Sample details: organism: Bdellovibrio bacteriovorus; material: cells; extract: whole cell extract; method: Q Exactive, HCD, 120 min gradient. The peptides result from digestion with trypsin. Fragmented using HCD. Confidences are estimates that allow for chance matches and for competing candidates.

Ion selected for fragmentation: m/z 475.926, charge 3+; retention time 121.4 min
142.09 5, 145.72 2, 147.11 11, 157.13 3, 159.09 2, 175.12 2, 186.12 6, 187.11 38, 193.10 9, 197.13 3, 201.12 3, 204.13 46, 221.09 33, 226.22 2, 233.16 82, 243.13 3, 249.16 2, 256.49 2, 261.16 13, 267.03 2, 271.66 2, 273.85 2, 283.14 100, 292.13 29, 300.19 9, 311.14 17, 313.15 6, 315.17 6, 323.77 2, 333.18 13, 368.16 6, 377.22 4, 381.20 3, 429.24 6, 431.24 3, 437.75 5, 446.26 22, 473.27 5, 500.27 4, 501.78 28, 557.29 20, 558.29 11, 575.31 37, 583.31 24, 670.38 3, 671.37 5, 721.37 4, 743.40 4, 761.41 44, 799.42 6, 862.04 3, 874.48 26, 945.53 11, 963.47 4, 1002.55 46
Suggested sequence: LFYGALK(+58.01)ELEGK
ID confidence: 75%
Close rivals: none close
Observed mass: 1424.756 Da
Explained peaks:
147.11 → y1
204.13 → y2
333.18 → y3
446.26 → y4
575.31 → y5
761.41 → y6
381.20 → y6++
874.48 → y7
437.75 → y7++
945.53 → y8
473.27 → y8++
1002.55 → y9
501.78 → y9++
583.31 → y10++
261.16 → b2
186.12 → y2-H2O
187.11 → y2-NH3
315.17 → y3-H2O
429.24 → y4-NH3
557.29 → y5-H2O
743.40 → y6-H2O
963.47 → b8-NH3
233.16 → a2
193.10 → internal YG-CO
221.09 → internal YG
243.13 → internal EL
283.14 → internal FY-CO
292.13 → internal YGA
300.19 → internal LK(+58.01)
311.14 → internal FY
368.16 → internal FYG